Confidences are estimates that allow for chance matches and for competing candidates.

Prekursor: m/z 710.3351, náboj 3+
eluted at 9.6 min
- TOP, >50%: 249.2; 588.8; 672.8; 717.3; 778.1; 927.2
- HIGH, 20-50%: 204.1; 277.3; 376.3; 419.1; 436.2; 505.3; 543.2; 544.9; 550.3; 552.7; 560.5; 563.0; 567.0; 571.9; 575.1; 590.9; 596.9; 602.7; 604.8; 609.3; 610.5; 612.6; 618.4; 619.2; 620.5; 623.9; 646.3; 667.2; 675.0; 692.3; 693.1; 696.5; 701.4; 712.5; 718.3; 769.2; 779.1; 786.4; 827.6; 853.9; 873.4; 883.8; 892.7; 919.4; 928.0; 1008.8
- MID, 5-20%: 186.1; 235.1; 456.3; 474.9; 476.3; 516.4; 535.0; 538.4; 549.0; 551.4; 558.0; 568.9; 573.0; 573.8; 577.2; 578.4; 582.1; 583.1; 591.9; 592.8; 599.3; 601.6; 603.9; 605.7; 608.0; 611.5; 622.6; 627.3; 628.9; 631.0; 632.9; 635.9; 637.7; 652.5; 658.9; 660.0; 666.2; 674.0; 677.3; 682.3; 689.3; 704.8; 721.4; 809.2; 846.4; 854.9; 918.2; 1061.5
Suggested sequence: LYAQVHGNGQSEKPDENDK
Certainty: 0.99
Lower-ranked matches: none close
Precursor mass error: +0.6 ppm; Backbone bonds with an ion: 11 of 18; From protein: Tetratricopeptide repeat protein 27 (Ttc27, Q8CD92); Protein positions: 718-736; Species: Mus musculus; Neutral mass: 2127.983 Da
What each peak is:
y3	376.3
y4	505.3
y5	620.5
y6	717.3
y9	1061.5
y11++	623.9
y14++	778.1
y15++	827.6
y17++	927.2
y17+++	618.4
y18++	1008.8
y18+++	672.8
b2	277.3
b4	476.3
b6	712.5
b10++	535.0
a2	249.2
y6 13C	718.3

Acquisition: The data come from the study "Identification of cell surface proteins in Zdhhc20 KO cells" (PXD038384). This one is from Mus musculus. Recorded for this sample: material: pancreatic cancer cells; genotype: wild type (parental); extract: cell surface biotinylation enrichment. Digested with trypsin. Note that the data were acquired on Orbitrap Fusion Lumos with HCD fragmentation. Fragments were measured at unit resolution, so match them within 0.5 m/z.